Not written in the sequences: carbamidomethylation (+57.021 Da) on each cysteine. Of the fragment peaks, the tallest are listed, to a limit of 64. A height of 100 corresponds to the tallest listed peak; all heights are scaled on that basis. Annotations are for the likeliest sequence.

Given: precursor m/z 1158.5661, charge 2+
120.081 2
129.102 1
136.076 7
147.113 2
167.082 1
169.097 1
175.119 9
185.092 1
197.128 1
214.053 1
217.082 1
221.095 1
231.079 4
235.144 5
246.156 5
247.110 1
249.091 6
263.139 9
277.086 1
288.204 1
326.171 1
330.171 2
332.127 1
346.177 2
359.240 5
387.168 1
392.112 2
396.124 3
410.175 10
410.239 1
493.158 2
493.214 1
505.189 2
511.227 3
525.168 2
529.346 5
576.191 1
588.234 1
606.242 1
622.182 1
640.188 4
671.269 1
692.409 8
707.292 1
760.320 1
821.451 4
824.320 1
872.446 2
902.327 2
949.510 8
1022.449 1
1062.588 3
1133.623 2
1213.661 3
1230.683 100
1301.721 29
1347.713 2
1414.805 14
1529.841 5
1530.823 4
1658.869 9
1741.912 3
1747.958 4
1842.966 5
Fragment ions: 175.119 y_1 +R, 246.156 y_2 +A, 359.240 y_3 +I, 529.346 y_5 +GI, 692.409 y_6 +Y, 821.451 y_7 +E, 949.510 y_8 +Q, 1062.588 y_9 +L, 1133.623 y_10 +A, 1230.683 y_11 +P, 1301.721 y_12 +A, 1414.805 y_13 +L, 1529.841 y_14 +D, 1658.869 y_15 +E, 263.139 b_2 +YV, 410.175 b_3 +M(ox), 511.227 b_4 +T, 902.327 b_7 +M(ox)ED, 1213.661 y_11-NH3, 1741.912 y_16-CH4SO, 1842.966 y_17-CH4SO, 346.177 b_3-CH4SO, 493.214 b_4-H2O, 1022.449 b_9-CH4SO, 235.144 a_2, 169.097 AP internal, 221.095 M(ox)T-CO internal, 231.079 M(ox)T-H2O internal, 247.110 VM(ox) internal, 249.091 M(ox)T internal, 277.086 M(ox)E internal, 392.112 M(ox)ED internal, 396.124 M(ox)TM(ox) internal, 410.239 PALQ internal, 493.158 TM(ox)ED internal, 525.168 M(ox)TM(ox)E internal, 136.076 imm Y
Peptide call: YVM(ox)TM(ox)EDLAPALQEYGIIAR - very strong, 99%
Mods: oxidation on M3 and oxidation on M5; Elemental formula: C102H162N24O33S2; Error: -0.0 ppm; Explained intensity: 86%; Taxon: Spodoptera frugiperda; Neutral mass: 2315.118 Da; Residues whose order the peaks leave open: Y1-V2, G16-I17

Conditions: The study covers Spodoptera frugiperda and Trichoplusia ni. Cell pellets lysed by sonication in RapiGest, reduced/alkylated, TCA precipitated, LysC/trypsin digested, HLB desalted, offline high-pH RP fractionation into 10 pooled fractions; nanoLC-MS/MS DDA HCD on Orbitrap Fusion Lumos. The sample: strain: Sf21; material: cells; extract: tryptic peptides, high pH reversed-phase prefractionated; method: MaxQuant Andromeda peak list, HCD FTMS. The digest was prepared with trypsin. Charge deconvolution was applied to those fragments whose charge was readable.